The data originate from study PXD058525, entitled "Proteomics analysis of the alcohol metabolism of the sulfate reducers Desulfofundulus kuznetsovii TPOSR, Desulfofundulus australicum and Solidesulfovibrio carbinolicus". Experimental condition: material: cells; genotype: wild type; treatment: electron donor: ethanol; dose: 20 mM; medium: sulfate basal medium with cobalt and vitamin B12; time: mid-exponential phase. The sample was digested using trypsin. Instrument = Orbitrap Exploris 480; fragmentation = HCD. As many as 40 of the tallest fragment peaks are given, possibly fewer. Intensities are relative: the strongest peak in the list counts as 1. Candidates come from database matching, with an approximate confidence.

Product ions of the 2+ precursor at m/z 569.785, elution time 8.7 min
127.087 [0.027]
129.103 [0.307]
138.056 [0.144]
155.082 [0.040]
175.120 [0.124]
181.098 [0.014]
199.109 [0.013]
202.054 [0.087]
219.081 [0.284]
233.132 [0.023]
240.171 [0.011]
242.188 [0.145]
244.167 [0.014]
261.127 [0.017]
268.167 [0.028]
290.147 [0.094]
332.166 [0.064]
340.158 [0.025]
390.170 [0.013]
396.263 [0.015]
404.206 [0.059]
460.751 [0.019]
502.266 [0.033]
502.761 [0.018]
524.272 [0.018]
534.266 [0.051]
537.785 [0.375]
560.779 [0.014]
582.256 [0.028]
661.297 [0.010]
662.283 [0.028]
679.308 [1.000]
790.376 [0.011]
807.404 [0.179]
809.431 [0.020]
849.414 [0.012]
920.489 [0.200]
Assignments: b2-CH4SO (155.08) | y1 (175.12) | b2 (219.08) | int. M(+15.99)L-CO (233.13) | int. LK (242.19) | int. M(+15.99)L (261.13) | b3-CH4SO (268.17) | y2 (290.15) | b3 (332.17) | y5 2+ (340.16) | int. PYE (390.17) | b4-CH4SO (396.26) | y6 2+ (404.21) | y7 2+ (460.75) | y8-CH4SO 2+ (502.27) | y8 2+ (534.27) | parent-CH4SO 2+ (537.79) | parent-H2O 2+ (560.78) | y4 (582.26) | y5-H2O (661.30) | y5-NH3 (662.28) | y5 (679.31) | y6-NH3 (790.38) | y6 (807.40) | b7 (849.41) | y7 (920.49)
Candidates:
1) AM(+15.99)LKPYEDR [99%]
Modified residues: oxidation on M2 | Calculated monoisotopic mass: 1137.5488 Da | Matched intensity: 81% | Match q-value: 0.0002 | From protein: Adenylyl-sulfate reductase subunit alpha (aprA, A0A4P6HRV0) | Measured neutral mass: 1137.555 Da | Order not shown by the fragments: Y6-E7